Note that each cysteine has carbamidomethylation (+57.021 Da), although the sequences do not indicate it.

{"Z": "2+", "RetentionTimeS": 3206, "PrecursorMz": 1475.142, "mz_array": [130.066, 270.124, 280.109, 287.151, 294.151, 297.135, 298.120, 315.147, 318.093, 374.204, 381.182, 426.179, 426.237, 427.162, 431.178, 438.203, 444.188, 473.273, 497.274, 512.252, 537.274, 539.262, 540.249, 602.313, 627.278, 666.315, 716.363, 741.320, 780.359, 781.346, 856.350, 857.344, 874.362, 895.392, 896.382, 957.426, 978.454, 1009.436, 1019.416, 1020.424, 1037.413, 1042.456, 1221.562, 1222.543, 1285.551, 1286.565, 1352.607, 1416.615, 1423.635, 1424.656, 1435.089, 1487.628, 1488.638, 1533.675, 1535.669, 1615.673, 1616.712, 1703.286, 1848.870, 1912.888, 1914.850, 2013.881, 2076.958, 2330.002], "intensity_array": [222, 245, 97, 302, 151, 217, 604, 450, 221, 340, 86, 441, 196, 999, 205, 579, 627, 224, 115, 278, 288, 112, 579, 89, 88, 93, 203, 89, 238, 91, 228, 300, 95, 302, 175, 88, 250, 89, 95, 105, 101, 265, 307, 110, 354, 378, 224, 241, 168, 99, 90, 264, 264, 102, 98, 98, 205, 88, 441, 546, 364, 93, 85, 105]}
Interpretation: QWEISDDYPSLQAMGWFN[Deamidated]NEVGSM[Oxidation]K
Posterior probability: 0.75
Not ruled out: QWEISDDYPSLQAMGWFNN[Deamidated]EVGSM[Oxidation]K, probability 0.20
Organism: Homo sapiens | Precursor neutral mass: 2948.269 Da
Identified fragments for the leading candidate: 287.15 -> a2, 294.15 -> y2, 297.14 -> b2-H2O, 298.12 -> b2-NH3, 315.15 -> b2, 318.09 -> int(SDD), 374.20 -> y4-CH4SO, 381.18 -> y3, 426.18 -> b3-H2O, 426.24 -> int(PSLQ), 427.16 -> b3-NH3, 431.18 -> int(ISDD), 438.20 -> y4, 444.19 -> b3, 473.27 -> y5-CH4SO, 497.27 -> int(PSLQA), 537.27 -> y5, 539.26 -> b4-H2O, 540.25 -> b4-NH3, 602.31 -> y6-CH4SO, 627.28 -> b5-NH3, 666.32 -> y6, 716.36 -> y7-CH4SO, 741.32 -> b6-H2O, 780.36 -> y7, 856.35 -> b7-H2O, 857.34 -> b7-NH3, 874.36 -> b7, 895.39 -> y8, 978.45 -> y9-CH4SO, 1009.44 -> a8, 1019.42 -> b8-H2O, 1020.42 -> b8-H2O iso1, 1037.41 -> b8, 1042.46 -> y9, 1221.56 -> y11-CH4SO, 1285.55 -> y11, 1286.57 -> y11 iso1, 1352.61 -> y12-CH4SO, 1416.62 -> y12, 1423.64 -> y13-CH4SO, 1487.63 -> y13, 1488.64 -> y13 iso1, 1533.68 -> b13, 1615.67 -> y14, 1848.87 -> y17-CH4SO, 1912.89 -> y17

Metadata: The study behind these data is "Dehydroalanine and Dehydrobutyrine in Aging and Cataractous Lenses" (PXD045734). The sample was prepared from Homo sapiens. Proteins were subjected to digestion with trypsin. Measured on Q Exactive (HCD).